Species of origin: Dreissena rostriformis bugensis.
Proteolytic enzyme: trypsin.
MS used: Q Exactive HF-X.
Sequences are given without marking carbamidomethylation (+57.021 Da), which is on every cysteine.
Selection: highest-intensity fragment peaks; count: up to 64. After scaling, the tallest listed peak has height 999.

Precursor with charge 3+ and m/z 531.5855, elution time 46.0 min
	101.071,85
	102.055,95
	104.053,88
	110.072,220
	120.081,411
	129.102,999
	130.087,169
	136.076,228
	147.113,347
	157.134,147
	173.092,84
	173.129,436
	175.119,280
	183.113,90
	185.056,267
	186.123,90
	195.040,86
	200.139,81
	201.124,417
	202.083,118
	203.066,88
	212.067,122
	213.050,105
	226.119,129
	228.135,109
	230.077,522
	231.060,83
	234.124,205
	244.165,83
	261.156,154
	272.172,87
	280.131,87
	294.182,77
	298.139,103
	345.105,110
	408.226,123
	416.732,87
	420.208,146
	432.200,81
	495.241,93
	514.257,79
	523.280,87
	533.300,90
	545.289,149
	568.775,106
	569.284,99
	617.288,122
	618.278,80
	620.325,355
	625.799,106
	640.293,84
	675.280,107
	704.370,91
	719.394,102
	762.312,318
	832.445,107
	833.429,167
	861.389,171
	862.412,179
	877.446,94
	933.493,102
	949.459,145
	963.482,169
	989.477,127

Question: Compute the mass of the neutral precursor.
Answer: The value is 1591.735 Da, the product of (m/z − 1.00728) and 3.

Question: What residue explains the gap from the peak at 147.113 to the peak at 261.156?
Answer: The spacing comes out at 114.043. That corresponds to asparagine (N), residue mass 114.043.

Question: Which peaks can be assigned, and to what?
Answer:
imm H	110.072
imm F	120.081
y1-H2O	129.102
y1-NH3	130.087
y1	147.113
a2	202.083
b2-H2O	212.067
b2-NH3	213.050
b2	230.077
y2	261.156
y3	408.226
y8²⁺	495.241
y4	545.289
y9²⁺	568.775
y10-NH3²⁺	617.288
y10²⁺	625.799
y8	989.477

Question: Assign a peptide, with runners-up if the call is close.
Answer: DNINFSDNKHFNK (very high, 99%)

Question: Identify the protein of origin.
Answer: Ubiquitin carboxyl-terminal hydrolase (DPMN_104498, A0A9D4HD88, Dreissena polymorpha), residues 107 to 119.

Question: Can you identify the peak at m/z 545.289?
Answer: At m/z 545.289: y4, corresponding to the last 4 residues (HFNK), charge 1+.

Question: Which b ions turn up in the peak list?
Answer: b2.